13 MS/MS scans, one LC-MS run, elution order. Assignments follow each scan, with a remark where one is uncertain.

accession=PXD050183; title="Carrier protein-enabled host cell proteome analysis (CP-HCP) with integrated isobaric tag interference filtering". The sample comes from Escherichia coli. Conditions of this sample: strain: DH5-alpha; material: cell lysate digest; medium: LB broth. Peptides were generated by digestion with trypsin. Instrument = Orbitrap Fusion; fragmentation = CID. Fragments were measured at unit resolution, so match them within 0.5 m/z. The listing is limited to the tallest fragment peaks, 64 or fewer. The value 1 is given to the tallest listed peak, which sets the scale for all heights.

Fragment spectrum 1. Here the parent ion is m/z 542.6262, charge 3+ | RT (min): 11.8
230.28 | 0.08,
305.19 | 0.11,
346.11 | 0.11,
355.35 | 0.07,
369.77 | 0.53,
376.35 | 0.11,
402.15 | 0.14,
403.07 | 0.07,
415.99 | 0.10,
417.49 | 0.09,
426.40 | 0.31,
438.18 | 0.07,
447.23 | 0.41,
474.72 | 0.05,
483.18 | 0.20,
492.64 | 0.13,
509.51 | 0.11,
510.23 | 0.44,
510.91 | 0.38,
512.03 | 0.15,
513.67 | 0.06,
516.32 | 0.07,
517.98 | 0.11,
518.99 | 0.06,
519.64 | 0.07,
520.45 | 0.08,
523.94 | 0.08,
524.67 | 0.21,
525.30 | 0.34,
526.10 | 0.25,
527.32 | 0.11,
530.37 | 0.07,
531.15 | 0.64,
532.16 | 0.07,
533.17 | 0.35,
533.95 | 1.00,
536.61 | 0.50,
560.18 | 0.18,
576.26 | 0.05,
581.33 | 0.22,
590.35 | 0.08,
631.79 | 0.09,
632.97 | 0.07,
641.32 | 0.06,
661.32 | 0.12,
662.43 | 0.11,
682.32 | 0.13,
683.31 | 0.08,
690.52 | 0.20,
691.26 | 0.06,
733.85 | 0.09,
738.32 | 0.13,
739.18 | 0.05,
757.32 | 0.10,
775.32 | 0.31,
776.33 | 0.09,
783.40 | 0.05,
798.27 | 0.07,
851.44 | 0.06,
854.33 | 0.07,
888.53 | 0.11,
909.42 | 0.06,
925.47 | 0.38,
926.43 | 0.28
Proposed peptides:
1. [+229.1629]-AHNGEINTITGNR	0.99
Monoisotopic mass: 1624.8484 Da
Mass error: +5.1 ppm
Measured neutral mass: 1624.857 Da
Explained peaks:
* 305.19 = b4++
* 346.11 = y3
* 369.77 = b5++
* 426.40 = b6++
* 438.18 = b2
* 447.23 = y4
* 483.18 = b7++
* 509.51 = y9++
* 533.95 = b8++
* 536.61 = precursor-H2O+++
* 560.18 = y5
* 581.33 = a4 or b9-H2O++
* 590.35 = b9++
* 631.79 = b10-H2O++
* 641.32 = b10++
* 661.32 = y6
* 738.32 = b5
* 739.18 = b5 isotope
* 757.32 = y7-H2O
* 775.32 = y7
* 776.33 = y7 isotope
* 851.44 = b6
* 888.53 = y8

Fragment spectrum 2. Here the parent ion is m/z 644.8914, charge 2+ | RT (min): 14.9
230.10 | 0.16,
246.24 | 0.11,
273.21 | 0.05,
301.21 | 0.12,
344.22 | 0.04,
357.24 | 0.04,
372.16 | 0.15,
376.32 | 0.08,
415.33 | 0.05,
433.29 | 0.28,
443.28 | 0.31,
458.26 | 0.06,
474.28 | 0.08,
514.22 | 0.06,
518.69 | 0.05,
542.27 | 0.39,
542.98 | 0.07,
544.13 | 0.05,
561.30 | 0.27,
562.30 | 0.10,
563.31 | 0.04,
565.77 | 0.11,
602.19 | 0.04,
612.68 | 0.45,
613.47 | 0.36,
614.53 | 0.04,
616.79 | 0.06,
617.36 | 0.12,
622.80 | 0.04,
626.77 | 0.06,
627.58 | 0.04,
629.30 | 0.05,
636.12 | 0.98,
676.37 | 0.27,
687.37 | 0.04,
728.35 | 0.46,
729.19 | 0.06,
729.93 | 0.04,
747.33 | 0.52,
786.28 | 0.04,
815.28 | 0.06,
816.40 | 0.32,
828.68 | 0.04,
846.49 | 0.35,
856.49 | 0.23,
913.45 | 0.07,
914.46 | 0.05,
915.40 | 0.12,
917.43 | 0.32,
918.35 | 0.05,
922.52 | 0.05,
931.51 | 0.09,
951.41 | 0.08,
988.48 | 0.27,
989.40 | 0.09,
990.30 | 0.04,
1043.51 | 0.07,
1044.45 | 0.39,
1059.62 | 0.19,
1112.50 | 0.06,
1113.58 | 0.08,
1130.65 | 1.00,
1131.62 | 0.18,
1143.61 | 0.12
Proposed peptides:
1. [+229.1629]-AAAVAN[+0.9840]QGK[+229.1629]	0.99
Monoisotopic mass: 1287.7552 Da
Mass error: +10.1 ppm
Measured neutral mass: 1287.768 Da
Explained peaks:
* 273.21 = a1
* 301.21 = b1
* 344.22 = a2
* 372.16 = b2
* 376.32 = y1
* 433.29 = y2
* 443.28 = b3
* 542.27 = b4
* 561.30 = y3
* 562.30 = y3 isotope
* 636.12 = precursor-H2O++
* 676.37 = y4
* 728.35 = b6
* 729.19 = b6 isotope
* 747.33 = y5
* 846.49 = y6
* 856.49 = b7
* 913.45 = b8
* 914.46 = b8 isotope
* 917.43 = y7
* 918.35 = y7 isotope
* 988.48 = y8
* 989.40 = y8 isotope

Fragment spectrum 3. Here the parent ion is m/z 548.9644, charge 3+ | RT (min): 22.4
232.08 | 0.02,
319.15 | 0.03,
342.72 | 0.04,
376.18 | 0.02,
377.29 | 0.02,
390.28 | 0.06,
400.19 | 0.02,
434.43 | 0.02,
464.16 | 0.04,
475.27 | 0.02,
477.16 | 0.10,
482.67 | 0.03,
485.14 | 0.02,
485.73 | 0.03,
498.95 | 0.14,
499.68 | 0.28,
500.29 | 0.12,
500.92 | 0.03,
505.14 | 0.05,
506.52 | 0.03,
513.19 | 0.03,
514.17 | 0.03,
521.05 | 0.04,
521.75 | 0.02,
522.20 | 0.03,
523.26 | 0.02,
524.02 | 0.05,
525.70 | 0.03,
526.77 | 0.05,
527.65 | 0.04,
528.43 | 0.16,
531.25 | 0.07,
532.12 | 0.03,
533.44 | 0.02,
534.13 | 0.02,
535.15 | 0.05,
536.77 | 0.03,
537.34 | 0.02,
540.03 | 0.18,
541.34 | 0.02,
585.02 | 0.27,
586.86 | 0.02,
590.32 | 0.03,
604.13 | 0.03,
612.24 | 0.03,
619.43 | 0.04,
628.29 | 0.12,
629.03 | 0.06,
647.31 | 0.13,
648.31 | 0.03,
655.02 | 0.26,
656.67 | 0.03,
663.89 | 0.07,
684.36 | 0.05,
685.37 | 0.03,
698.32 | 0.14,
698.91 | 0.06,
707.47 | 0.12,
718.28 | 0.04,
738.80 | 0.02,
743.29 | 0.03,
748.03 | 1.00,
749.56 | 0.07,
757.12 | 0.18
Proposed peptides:
1. [+229.1629]-GAGVAVDQAGLSASVN	0.90
Monoisotopic mass: 1643.8682 Da
Mass error: +2.0 ppm
Measured neutral mass: 1643.871 Da
Explained peaks:
* 232.08 = y2
* 319.15 = y3
* 477.16 = y5
* 499.68 = b9++
* 528.43 = b10++
* 585.02 = b11++
* 590.32 = y6
* 628.29 = b12++
* 647.31 = y7
* 648.31 = y7 isotope
* 655.02 = b13-H2O++
* 684.36 = b6
* 685.37 = b6 isotope
* 698.32 = b14-H2O++
* 707.47 = b14++
* 718.28 = y8
* 748.03 = b15-H2O++
* 757.12 = b15++

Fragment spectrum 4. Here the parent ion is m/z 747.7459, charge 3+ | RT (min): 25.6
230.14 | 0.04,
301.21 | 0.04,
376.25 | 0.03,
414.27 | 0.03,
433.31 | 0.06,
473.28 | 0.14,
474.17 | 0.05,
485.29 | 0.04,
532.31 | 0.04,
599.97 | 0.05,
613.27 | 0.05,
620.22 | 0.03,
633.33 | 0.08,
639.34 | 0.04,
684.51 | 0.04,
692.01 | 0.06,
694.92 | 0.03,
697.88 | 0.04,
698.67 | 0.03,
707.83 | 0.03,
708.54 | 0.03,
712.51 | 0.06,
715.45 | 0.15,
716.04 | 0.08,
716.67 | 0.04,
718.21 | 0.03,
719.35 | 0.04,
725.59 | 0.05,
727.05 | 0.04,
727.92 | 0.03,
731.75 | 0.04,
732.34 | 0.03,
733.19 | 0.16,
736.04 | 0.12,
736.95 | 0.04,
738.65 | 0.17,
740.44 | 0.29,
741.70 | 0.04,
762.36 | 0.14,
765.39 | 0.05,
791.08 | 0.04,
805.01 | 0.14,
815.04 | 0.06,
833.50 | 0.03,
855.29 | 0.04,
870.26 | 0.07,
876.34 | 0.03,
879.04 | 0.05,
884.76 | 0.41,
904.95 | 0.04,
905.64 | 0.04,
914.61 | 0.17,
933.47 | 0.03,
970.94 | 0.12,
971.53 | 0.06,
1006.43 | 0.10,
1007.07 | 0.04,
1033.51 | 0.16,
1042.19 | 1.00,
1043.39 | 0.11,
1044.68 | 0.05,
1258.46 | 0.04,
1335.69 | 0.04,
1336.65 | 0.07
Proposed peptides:
1. [+229.1629]-AIAQVGTISANSDETVGK[+229.1629] with a sodium ion in place of a proton (+21.982 Da) (unlocalised)	0.90
Measured neutral mass: 2240.216 Da
Explained peaks:
* 301.21 = b1
* 376.25 = y1
* 414.27 = b2
* 433.31 = y2
* 485.29 = b3
* 532.31 = y3
* 613.27 = b4
* 633.33 = y4
* 712.51 = b5
* 740.44 = b13++
* 762.36 = y5
* 765.39 = y13++
* 805.01 = b14++
* 815.04 = y14++
* 879.04 = y15++
* 904.95 = b16++
* 914.61 = y16++
* 933.47 = b17++
* 970.94 = y17++
* 1258.46 = y10

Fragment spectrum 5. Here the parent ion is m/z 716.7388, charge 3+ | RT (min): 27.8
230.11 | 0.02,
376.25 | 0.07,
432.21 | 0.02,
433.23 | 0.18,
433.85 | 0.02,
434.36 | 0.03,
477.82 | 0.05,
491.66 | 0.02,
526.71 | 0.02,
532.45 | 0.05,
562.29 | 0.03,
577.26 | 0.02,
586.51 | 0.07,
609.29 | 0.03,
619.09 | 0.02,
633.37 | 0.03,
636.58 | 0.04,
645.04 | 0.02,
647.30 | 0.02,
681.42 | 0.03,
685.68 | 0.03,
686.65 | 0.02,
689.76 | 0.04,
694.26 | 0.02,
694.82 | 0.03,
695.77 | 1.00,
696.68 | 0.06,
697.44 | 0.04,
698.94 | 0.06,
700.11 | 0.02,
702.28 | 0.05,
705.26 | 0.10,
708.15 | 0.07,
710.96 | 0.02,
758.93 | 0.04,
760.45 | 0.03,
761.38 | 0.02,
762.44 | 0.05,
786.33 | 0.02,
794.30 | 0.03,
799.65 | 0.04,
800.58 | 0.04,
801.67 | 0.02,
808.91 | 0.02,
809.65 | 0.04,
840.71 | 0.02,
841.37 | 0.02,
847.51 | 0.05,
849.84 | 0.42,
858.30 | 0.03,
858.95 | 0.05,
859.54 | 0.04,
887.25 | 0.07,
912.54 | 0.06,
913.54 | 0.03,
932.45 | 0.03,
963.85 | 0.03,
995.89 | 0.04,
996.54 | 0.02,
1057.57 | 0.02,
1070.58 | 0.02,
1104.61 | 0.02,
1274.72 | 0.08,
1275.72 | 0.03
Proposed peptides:
1. [+229.1629]-IAQVGTISANSDETVGK[+229.1629]	0.90
Monoisotopic mass: 2147.1840 Da
Mass error: +4.9 ppm
Measured neutral mass: 2147.195 Da
Explained peaks:
* 376.25 = y1
* 433.23 = y2
* 532.45 = y3
* 633.37 = y4
* 681.42 = b5-NH3
* 762.44 = y5
* 808.91 = b14++
* 849.84 = b15-H2O++
* 912.54 = b7
* 913.54 = b7 isotope
* 1070.58 = b9

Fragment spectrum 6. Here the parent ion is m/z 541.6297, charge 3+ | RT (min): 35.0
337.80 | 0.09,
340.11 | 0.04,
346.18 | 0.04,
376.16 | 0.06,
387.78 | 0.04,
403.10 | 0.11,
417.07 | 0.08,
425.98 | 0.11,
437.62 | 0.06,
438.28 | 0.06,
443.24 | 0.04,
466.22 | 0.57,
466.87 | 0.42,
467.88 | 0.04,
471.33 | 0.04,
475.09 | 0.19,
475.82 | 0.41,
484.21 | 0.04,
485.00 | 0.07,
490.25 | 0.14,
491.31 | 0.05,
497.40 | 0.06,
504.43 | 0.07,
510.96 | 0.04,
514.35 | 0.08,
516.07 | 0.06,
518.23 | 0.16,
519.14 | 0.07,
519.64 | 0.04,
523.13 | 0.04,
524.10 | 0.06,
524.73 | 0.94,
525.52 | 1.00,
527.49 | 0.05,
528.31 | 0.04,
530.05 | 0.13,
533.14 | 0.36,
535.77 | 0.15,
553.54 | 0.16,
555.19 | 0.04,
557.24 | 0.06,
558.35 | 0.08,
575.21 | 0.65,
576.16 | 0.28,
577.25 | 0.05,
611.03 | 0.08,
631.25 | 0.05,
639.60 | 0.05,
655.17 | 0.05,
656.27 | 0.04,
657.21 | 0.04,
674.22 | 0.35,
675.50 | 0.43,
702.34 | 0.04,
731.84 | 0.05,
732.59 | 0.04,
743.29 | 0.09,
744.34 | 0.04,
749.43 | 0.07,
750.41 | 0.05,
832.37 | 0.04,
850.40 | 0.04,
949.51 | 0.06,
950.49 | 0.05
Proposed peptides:
1. [+229.1629]-SFTALTVVGDGNGR	0.99
Monoisotopic mass: 1621.8627 Da
Mass error: +2.8 ppm
Measured neutral mass: 1621.867 Da
Explained peaks:
* 337.80 = y7++
* 346.18 = y3
* 403.10 = y4
* 425.98 = b6++
* 466.22 = b7-H2O++
* 475.09 = b7++
* 518.23 = y5
* 519.14 = y5 isotope
* 524.73 = b8++
* 530.05 = y11++
* 535.77 = precursor-H2O+++
* 553.54 = b9++
* 575.21 = y6
* 576.16 = y6 isotope
* 674.22 = y7
* 749.43 = b5
* 850.40 = b6
* 949.51 = b7

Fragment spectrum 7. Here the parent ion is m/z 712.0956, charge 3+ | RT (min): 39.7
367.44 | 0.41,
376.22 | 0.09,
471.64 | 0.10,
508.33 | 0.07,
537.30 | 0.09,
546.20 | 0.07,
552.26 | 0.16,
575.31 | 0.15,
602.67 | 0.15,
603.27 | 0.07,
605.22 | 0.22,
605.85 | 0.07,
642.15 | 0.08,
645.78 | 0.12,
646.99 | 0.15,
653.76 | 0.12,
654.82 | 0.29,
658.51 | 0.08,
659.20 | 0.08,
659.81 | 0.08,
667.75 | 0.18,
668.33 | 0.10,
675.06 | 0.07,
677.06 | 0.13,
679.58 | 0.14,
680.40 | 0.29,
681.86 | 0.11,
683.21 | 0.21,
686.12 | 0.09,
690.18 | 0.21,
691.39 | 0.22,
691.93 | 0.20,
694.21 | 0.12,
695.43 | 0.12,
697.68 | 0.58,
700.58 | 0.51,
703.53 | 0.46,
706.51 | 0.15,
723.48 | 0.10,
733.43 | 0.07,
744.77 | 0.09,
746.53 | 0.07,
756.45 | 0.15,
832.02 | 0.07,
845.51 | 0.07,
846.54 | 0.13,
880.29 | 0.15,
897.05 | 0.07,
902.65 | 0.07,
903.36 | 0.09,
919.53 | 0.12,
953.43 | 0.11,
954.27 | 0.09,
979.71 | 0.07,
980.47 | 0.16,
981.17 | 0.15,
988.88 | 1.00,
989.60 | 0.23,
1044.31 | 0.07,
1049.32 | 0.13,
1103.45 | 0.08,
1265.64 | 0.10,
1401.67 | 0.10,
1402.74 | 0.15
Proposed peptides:
1. [+229.1629]-TLNMGVGEAIADK[+229.1629]K[+229.1629]	0.65
Measured neutral mass: 2133.265 Da
Explained peaks:
* 367.44 = y2++
* 376.22 = y1
* 552.26 = b9++ or y6++
* 645.78 = y8++
* 686.12 = y9-H2O++
* 723.48 = y10++
* 733.43 = y2
* 746.53 = b5
* 845.51 = b6
* 880.29 = b13++
* 919.53 = y4
* 1401.67 = b12

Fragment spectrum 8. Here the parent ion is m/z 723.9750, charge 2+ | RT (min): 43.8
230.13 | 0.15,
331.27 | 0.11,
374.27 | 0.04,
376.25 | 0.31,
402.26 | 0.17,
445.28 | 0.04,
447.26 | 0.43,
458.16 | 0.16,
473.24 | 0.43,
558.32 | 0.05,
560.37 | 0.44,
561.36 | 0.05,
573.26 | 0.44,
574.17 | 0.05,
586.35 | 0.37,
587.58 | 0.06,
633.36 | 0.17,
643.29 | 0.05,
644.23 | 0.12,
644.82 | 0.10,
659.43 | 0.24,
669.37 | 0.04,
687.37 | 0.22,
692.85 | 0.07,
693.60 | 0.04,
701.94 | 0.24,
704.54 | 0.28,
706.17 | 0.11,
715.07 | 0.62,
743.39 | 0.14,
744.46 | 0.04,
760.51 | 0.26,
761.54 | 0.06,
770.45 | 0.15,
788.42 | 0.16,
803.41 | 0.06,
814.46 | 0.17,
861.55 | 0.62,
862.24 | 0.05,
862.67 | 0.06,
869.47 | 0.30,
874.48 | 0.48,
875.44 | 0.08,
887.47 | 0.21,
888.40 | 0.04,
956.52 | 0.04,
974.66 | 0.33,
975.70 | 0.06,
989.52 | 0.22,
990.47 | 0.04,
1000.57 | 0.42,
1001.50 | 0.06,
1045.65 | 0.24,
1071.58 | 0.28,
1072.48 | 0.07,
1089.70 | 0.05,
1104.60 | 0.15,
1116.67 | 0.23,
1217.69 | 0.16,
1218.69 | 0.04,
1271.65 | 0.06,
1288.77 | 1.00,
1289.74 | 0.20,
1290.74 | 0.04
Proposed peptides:
1. [+229.1629]-TAAITTVLAK[+229.1629]	0.99
Monoisotopic mass: 1445.9223 Da
Mass error: +9.1 ppm
Measured neutral mass: 1445.935 Da
Explained peaks:
* 331.27 = b1
* 374.27 = a2
* 376.25 = y1
* 402.26 = b2
* 445.28 = a3
* 447.26 = y2
* 473.24 = b3
* 558.32 = a4
* 560.37 = y3
* 561.36 = y3 isotope
* 586.35 = b4
* 659.43 = y4
* 669.37 = b5-H2O
* 687.37 = b5
* 715.07 = precursor-H2O++
* 743.39 = y5-NH3
* 744.46 = y5-NH3 isotope
* 760.51 = y5
* 761.54 = y5 isotope
* 770.45 = b6-H2O
* 788.42 = b6
* 861.55 = y6
* 869.47 = b7-H2O
* 887.47 = b7
* 888.40 = b7 isotope
* 956.52 = y7-H2O
* 974.66 = y7
* 975.70 = y7 isotope
* 1000.57 = b8
* 1001.50 = b8 isotope
* 1045.65 = y8
* 1071.58 = b9
* 1072.48 = b9 isotope
* 1116.67 = y9

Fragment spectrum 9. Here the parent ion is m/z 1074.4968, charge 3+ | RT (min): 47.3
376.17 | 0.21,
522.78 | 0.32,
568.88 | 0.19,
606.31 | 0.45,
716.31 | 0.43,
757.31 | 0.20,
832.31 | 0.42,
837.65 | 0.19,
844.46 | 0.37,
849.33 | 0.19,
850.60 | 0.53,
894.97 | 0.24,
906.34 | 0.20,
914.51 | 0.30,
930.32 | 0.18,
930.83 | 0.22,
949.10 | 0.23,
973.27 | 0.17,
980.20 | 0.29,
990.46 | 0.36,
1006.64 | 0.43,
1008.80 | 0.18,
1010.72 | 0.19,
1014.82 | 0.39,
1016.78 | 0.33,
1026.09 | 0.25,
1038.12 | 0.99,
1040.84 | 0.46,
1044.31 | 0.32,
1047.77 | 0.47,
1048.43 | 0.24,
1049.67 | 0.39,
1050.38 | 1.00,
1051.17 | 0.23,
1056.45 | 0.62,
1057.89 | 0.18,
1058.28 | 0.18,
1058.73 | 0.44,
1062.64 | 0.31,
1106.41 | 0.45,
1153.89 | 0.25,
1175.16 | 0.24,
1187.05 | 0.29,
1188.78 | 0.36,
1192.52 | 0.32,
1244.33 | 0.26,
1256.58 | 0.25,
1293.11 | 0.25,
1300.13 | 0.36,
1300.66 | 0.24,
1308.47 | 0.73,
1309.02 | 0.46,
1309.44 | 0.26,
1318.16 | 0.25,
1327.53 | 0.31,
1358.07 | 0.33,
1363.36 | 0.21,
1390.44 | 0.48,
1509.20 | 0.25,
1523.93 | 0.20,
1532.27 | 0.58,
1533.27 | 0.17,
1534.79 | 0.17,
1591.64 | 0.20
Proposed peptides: unknown
Measured neutral mass: 3220.469 Da

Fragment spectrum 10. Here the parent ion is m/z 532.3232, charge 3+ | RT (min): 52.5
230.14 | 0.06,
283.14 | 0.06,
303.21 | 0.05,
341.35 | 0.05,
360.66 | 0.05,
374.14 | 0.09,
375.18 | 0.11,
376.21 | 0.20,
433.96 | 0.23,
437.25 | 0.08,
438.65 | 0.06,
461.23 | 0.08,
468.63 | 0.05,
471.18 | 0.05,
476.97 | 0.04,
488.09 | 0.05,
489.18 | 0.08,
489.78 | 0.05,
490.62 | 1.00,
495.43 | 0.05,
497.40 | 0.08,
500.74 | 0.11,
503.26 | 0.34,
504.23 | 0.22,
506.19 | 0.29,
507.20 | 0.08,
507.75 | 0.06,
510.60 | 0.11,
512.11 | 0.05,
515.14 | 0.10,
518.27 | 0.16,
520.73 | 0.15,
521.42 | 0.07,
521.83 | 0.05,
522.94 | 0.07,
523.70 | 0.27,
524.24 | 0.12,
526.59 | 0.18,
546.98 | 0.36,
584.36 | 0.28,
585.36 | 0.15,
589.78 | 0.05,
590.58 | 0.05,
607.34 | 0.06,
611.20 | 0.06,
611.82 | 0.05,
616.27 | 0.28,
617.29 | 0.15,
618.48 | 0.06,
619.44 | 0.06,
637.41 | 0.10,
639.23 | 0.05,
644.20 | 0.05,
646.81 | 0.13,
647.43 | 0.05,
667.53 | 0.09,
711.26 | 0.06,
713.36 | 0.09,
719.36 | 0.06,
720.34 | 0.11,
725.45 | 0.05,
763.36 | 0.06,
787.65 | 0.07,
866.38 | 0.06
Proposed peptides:
1. [+229.1629]-AAVLPANLIQ[+0.9840]AQR	0.90
2. [+229.1629]-AAVLPANLIQAQ[+0.9840]R	0.05
Too few site-determining ions to place the modification firmly.
Monoisotopic mass: 1593.9405 Da
Mass error: +4.5 ppm
Measured neutral mass: 1593.948 Da
Explained peaks under the best match:
* 303.21 = y2
* 374.14 = y3
* 433.96 = b7++
* 471.18 = b3
* 490.62 = b8++
* 503.26 = y4
* 506.19 = y9++
* 526.59 = precursor-H2O+++
* 546.98 = b9++
* 584.36 = b4
* 616.27 = y5
* 617.29 = y5 isotope
* 646.81 = b11++
* 866.38 = b7

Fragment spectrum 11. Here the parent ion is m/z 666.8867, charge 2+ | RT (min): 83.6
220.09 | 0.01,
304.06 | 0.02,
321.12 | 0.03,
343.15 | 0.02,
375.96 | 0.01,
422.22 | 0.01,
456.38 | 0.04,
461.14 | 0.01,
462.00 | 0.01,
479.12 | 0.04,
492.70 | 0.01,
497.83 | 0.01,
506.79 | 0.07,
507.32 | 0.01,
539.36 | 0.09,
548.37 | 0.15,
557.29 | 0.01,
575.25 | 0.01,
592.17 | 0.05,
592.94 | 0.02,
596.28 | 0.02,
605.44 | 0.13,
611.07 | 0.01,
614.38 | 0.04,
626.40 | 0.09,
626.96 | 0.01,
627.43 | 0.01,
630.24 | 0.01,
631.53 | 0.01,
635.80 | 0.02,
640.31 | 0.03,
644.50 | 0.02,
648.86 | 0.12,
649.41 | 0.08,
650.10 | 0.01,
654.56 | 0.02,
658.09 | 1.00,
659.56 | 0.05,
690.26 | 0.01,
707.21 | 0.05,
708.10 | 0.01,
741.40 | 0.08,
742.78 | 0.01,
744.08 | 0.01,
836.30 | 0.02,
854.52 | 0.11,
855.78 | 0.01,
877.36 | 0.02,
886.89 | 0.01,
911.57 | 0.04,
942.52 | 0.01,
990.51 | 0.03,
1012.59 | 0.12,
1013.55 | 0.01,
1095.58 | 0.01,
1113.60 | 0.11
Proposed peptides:
1. [+229.1629]-IIGIDLGTTNS	0.99
Monoisotopic mass: 1331.7499 Da
Mass error: +6.7 ppm
Measured neutral mass: 1331.759 Da
Explained peaks:
* 321.12 = y3
* 456.38 = b2
* 479.12 = y5
* 592.17 = y6
* 626.40 = b4
* 658.09 = precursor-H2O++
* 707.21 = y7
* 708.10 = y7 isotope
* 741.40 = b5
* 854.52 = b6
* 911.57 = b7
* 990.51 = y10
* 1012.59 = b8
* 1013.55 = b8 isotope
* 1113.60 = b9

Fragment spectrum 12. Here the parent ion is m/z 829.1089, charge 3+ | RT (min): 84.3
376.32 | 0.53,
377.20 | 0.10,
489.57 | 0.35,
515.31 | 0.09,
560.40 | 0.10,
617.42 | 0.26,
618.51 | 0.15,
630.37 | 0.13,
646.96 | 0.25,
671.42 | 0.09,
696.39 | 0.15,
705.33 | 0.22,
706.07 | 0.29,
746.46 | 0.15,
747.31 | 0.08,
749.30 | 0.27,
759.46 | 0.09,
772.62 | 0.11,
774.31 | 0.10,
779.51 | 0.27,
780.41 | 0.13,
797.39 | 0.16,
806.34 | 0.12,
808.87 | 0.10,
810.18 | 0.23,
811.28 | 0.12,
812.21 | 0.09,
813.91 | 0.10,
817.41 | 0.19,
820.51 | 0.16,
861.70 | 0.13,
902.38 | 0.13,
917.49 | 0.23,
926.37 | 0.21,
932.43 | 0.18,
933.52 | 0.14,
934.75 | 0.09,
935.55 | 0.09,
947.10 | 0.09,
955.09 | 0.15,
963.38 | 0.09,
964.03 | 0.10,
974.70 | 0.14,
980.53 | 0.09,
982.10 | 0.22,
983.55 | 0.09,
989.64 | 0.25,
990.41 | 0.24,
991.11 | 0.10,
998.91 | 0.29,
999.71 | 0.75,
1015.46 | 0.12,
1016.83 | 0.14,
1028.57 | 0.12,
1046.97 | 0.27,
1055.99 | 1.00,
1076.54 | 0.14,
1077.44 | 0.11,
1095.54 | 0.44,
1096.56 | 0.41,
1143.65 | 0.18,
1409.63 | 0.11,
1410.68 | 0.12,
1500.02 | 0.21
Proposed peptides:
1. [+229.1629]-SAEGFNFIGTGVSGGEEGALK[+229.1629]	0.99
Monoisotopic mass: 2484.2902 Da
Mass error: +5.9 ppm
Measured neutral mass: 2484.305 Da
Explained peaks:
* 376.32 = y1
* 377.20 = y1 isotope
* 489.57 = y2
* 560.40 = y3
* 617.42 = y4
* 646.96 = b11-H2O++
* 705.33 = b12++
* 746.46 = y5
* 747.31 = y5 isotope
* 932.43 = y7
* 933.52 = y7 isotope
* 963.38 = b18++
* 989.64 = y8
* 998.91 = b19++
* 1055.99 = b20++
* 1076.54 = y9
* 1077.44 = y9 isotope
* 1095.54 = b8
* 1409.63 = b12

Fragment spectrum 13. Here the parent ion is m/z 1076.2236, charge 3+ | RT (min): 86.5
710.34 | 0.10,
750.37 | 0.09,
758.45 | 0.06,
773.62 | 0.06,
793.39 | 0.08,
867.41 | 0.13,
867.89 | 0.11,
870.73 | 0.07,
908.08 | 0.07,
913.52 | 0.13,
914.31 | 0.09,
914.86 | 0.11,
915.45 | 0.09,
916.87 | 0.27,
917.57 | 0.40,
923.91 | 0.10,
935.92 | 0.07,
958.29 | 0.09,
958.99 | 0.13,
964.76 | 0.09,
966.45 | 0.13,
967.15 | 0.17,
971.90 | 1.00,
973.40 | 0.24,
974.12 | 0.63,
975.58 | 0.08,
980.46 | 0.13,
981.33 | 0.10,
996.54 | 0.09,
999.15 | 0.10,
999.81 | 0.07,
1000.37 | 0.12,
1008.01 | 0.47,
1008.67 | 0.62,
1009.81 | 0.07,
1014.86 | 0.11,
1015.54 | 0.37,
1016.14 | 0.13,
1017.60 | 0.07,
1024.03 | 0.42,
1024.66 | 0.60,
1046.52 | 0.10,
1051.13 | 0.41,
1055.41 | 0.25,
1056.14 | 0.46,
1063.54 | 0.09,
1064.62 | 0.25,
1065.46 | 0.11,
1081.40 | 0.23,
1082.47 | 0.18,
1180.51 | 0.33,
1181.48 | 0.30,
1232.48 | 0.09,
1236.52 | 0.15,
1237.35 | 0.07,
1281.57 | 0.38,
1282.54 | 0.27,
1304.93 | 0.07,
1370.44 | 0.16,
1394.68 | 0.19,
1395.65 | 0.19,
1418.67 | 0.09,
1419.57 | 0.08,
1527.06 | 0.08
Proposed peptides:
1. K[+229.1629]TAEDYLGEPVTEAVITVPAYFNDAQR	0.70
2. [+229.1629]-KTAEDYLGEPVTEAVITVPAYFNDAQR	0.20
Too few site-determining ions to place the modification firmly.
Measured neutral mass: 3225.649 Da
Explained peaks under the best match:
* 750.37 = y6
* 867.41 = b14++
* 908.08 = b15-H2O++
* 916.87 = b15++
* 973.40 = b16++
* 1024.03 = b17++
* 1064.62 = b18-H2O++
* 1081.40 = y9
* 1082.47 = y9 isotope
* 1180.51 = y10
* 1181.48 = y10 isotope
* 1236.52 = b9
* 1237.35 = b9 isotope
* 1281.57 = y11
* 1282.54 = y11 isotope
* 1394.68 = y12
* 1395.65 = y12 isotope
* 1527.06 = b26++